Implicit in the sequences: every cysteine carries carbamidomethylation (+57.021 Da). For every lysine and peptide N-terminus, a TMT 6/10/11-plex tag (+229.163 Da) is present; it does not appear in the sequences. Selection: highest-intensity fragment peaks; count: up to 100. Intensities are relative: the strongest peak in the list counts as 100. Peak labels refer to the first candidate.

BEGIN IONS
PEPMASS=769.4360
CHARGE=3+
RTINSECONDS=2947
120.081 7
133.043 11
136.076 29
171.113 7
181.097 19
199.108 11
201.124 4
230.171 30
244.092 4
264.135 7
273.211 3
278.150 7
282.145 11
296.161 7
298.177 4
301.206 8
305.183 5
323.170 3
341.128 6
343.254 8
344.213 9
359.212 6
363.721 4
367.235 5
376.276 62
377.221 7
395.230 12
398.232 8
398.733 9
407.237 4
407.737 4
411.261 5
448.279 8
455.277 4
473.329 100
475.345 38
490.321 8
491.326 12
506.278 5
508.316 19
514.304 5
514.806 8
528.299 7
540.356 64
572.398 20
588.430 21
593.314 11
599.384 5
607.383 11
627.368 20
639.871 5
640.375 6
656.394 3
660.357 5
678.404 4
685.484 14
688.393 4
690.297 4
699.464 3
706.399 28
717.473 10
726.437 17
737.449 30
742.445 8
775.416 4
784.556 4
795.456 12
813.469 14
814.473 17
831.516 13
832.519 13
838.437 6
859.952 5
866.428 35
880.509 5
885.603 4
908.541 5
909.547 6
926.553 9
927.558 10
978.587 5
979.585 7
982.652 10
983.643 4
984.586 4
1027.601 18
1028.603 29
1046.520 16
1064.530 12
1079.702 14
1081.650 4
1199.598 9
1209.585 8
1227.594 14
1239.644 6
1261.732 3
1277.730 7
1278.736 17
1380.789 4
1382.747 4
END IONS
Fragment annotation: F immonium at 120.081; C(cam) immonium at 133.043; Y immonium at 136.076; intact tag at 230.171; internal-PPT-H2O at 278.150; internal-PPT at 296.161; internal-PTV at 298.177; b1+ at 359.212; y1+ at 376.276; internal-PPTV at 395.230; internal-PTVI at 411.261; y2+ at 473.329; b2+ at 506.278; internal-PPTVI at 508.316; y8++ at 540.356; y3+ at 572.398; b3+ at 593.314; internal-PPTVIV at 607.383; a4+ at 678.404; y4+ at 685.484; b4-H2O+ at 688.393; b4+ at 706.399; y5+ at 784.556; a5+ at 838.437; b5+ at 866.428; y6+ at 885.603; y7+ at 982.652; b7-H2O+ at 1046.520; b7+ at 1064.530; y8+ at 1079.702; a8+ at 1199.598; b8-H2O+ at 1209.585; b8+ at 1227.594
Candidate sequences:
#1 EFSICPTYPPTVIVPK 0.99
Mods: only the fixed ones
Elemental formula: C103[13C]8H174N20[15N]2O28S
Precursor mass error: +2.8 ppm
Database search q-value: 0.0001
Protein's organism: Rattus norvegicus
Precursor neutral mass: 2305.286 Da
Order not fixed by the main ion series: P6-T7
Apparently also in the isolation window: NPSVVSLTPTTFNELVK, 3+, precursor 768.78. Ions: y2+ at 475.345; b3+ at 528.299; y3+ at 588.430; b4+ at 627.368; y4+ at 717.473; b5+ at 726.437; b6+ at 813.469; y5+ at 831.516; b7+ at 926.553; y6+ at 978.587; b8+ at 1027.601; y9+ at 1277.730

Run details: organism=Rattus norvegicus. Experimental condition: material: adenohypophysis; multiplexed conditions: negative control and GnRH (gonadorelin) treated. The proteins had been digested by trypsin. Fragmentation: HCD; instrument: Q Exactive HF.